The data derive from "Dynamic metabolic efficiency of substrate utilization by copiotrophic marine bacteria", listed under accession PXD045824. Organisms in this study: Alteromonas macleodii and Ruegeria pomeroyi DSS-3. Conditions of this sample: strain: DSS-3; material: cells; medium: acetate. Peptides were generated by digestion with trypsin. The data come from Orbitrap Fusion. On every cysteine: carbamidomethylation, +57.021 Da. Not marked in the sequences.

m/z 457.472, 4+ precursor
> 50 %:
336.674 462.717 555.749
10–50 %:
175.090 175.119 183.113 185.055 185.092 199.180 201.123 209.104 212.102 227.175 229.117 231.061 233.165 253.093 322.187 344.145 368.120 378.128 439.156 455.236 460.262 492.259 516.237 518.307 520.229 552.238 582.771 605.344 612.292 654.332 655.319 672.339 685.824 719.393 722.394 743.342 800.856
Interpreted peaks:
mz,ion
175.119,y_1
460.262,y_3
672.339,y_5
336.674,y_5²⁺
462.717,y_7²⁺
520.229,y_8²⁺
555.749,y_9²⁺
612.292,y_10²⁺
685.824,y_11²⁺
743.342,y_12²⁺
800.856,y_13²⁺
227.175,b_2
654.332,y_5-H2O
655.319,y_5-NH3
199.180,a_2
201.123,int(LD-CO)
229.117,int(LD)
231.061,int(DD)
253.093,int(DH)
344.145,int(LDD)
368.120,int(DHD)
378.128,int(DDF)
439.156,int(ADHD)
Top hit: ILDDFIADHDPDRER (0.99)
Share of listed intensity explained: 75%; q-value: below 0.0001; Protein: Acetyltransferase, GNAT family (SPO1767, Q5LSK0); Residues: 42-56; Protein's organism: Ruegeria pomeroyi; Order not fixed by the main ion series: H9-D10, P11-D12, R13-E14